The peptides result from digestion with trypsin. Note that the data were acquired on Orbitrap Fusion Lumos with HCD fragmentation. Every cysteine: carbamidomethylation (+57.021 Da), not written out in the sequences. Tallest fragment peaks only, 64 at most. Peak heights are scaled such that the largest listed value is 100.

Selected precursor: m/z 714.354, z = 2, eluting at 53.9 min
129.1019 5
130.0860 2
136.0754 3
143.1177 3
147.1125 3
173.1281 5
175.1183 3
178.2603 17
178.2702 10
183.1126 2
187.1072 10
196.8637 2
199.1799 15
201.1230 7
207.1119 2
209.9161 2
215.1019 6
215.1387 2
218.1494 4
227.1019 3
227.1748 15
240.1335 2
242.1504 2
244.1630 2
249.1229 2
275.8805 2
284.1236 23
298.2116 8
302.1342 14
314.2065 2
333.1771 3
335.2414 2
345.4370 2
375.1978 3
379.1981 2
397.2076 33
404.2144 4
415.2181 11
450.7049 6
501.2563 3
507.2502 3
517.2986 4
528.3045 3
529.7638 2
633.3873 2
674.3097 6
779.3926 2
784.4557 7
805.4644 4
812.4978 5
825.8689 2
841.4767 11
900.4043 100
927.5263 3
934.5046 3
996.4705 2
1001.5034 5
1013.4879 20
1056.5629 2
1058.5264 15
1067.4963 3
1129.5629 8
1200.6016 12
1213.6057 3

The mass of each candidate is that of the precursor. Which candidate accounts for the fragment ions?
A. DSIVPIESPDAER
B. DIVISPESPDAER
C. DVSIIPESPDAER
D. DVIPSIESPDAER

C. b and y ions matched: 6 for A, 6 for B, 12 for C and 5 for D.

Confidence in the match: secure, 99%
Peak labels:
| m/z | ion |
|---|---|
| 175.1183 | y1 |
| 375.1978 | y3 |
| 674.3097 | y6 |
| 900.4043 | y8 |
| 450.7049 | y8^2 |
| 1013.4879 | y9 |
| 507.2502 | y9^2 |
| 1213.6057 | y11 |
| 215.1019 | b2 |
| 302.1342 | b3 |
| 415.2181 | b4 |
| 528.3045 | b5 |
| 996.4705 | y9-17 |
| 284.1236 | b3-18 |
| 397.2076 | b4-18 |
| 187.1072 | a2 |
| 173.1281 | int(SI-28) |
| 183.1126 | int(SI-18) |
| 199.1799 | int(II-28) |
| 201.1230 | int(SI) |
| 227.1019 | int(PE) |
| 227.1748 | int(II) |
| 314.2065 | int(SII) |